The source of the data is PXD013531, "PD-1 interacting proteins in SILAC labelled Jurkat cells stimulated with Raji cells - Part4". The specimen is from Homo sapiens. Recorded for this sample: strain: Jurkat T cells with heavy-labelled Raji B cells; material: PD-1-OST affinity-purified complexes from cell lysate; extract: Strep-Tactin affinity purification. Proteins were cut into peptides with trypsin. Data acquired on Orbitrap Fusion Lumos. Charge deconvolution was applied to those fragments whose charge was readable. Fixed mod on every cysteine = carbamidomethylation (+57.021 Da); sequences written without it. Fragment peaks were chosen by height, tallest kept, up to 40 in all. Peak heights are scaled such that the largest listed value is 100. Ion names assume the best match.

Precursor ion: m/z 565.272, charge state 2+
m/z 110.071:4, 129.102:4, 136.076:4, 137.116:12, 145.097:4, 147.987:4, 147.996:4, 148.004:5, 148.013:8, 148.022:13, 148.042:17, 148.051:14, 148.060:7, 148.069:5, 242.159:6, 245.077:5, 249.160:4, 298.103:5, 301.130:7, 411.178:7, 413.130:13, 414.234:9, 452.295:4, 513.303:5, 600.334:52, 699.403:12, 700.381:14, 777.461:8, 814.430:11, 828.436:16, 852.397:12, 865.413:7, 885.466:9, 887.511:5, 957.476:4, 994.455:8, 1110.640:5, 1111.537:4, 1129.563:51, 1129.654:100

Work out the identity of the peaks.
- 414.234: y3
- 513.303: y4
- 600.334: y5
- 699.403: y6
- 814.430: y7
- 885.466: y8
- 245.077: b2
- 298.103: b3-H2O
- 413.130: b4-H2O

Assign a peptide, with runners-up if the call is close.
EDADVSVTQR(+10.01)
Match confidence: high
Other possibilities: none close

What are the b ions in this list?
b2.